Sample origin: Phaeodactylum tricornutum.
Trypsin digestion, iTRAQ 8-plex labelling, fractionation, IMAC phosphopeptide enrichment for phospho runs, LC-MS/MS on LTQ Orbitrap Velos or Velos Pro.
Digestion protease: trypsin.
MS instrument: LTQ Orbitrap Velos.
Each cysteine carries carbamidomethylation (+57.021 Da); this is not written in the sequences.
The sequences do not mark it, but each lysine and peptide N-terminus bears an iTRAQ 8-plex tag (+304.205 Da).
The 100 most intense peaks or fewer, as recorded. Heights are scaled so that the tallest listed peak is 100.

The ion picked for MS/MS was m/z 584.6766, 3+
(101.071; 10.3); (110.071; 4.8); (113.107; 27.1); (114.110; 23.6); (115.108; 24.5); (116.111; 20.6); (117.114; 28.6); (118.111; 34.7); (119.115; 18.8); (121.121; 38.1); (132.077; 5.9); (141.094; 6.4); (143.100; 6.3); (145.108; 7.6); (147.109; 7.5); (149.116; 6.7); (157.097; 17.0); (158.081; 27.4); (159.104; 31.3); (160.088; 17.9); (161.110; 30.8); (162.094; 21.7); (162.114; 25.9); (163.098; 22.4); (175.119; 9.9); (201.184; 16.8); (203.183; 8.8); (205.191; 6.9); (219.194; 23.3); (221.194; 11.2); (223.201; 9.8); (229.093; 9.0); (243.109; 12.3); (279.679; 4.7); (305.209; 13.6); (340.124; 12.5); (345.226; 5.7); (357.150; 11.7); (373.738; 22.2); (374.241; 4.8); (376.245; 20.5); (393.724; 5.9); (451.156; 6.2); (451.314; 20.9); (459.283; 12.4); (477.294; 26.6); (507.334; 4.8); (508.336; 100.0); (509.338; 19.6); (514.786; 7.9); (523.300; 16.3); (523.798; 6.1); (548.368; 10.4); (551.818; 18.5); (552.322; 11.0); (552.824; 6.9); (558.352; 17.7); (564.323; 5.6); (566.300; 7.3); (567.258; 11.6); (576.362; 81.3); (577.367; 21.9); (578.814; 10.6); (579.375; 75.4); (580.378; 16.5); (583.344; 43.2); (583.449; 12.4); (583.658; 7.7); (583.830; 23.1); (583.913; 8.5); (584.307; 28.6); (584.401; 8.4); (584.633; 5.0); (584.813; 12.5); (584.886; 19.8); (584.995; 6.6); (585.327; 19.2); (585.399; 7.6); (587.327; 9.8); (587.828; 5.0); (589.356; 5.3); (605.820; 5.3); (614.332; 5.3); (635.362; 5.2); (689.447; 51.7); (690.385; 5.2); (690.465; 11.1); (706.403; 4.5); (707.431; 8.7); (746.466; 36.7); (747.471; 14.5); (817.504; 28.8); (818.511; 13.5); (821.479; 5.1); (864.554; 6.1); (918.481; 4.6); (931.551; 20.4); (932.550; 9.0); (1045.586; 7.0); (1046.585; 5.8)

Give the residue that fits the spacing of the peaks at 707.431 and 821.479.
That is a gap of 114.048, so it matches asparagine (N) (residue mass 114.043).

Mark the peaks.
  101.071 imm Q
  113.107 reporter ion
  114.110 reporter ion
  115.108 reporter ion
  116.111 reporter ion
  117.114 reporter ion
  118.111 reporter ion
  119.115 reporter ion
  121.121 reporter ion
  229.093 NN internal
  243.109 NQ internal
  305.209 whole tag
  357.150 NNQ internal
  376.245 b1
  451.314 y1
  459.283 b2-H2O
  477.294 b2
  508.336 y2
  509.338 y2 isotope
  548.368 a3
  558.352 b3-H2O
  576.362 b3
  577.367 b3 isotope
  579.375 y3
  580.378 y3 isotope
  689.447 b4
  707.431 y4
  746.466 b5
  747.471 b5 isotope
  817.504 b6
  818.511 b6 isotope
  821.479 y5
  918.481 y6-NH3
  931.551 b7
  932.550 b7 isotope
  1045.586 b8
  1046.585 b8 isotope

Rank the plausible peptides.
ATVIGANNQAGK (prob. 99%)

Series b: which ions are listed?
b1, b2, b3, b4, b5, b6, b7 and b8.